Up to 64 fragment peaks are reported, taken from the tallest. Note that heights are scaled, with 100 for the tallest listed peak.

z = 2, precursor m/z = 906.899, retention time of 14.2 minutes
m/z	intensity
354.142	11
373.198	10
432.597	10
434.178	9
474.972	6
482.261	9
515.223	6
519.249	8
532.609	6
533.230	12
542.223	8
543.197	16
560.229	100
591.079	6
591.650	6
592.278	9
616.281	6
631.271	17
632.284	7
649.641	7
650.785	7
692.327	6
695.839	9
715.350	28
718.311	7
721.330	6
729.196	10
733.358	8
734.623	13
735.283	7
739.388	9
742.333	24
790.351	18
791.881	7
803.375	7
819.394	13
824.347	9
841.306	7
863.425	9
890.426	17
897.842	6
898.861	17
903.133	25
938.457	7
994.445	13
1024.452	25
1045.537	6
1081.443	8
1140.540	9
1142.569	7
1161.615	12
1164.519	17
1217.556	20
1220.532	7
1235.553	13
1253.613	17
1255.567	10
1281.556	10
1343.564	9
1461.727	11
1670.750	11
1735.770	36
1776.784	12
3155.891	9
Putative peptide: M(ox)QSAVSISSSTSAPSDNQ
Chance of being right: 90%
Modified residues: oxidation on M1
Calculated monoisotopic mass: 1811.7843 Da
Share of listed intensity explained: 32%
Cleavages seen: 7 of 17
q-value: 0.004
Peak labels:
| m/z | ion |
|---|---|
| 560.229 | y5 |
| 631.271 | y6 |
| 718.311 | y7 |
| 434.178 | b4 |
| 533.230 | b5 |
| 733.358 | b7 |
| 994.445 | b10 |
| 542.223 | y5-H2O |
| 543.197 | y5-NH3 |
| 515.223 | b5-H2O |
| 715.350 | b7-H2O |
| 803.375 | b8-NH3 |
| 1164.519 | b12-H2O |
| 1235.553 | b13-H2O |

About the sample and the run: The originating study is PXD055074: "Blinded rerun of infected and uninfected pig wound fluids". This sample is of Sus scrofa domesticus origin. Recorded for this sample: material: wound fluid from dressing; time: 24 hours post infection (day 1); extract: endogenous peptides (30 kDa filtrate). Peptides were generated by digestion with trypsin. Instrument = timsTOF HT.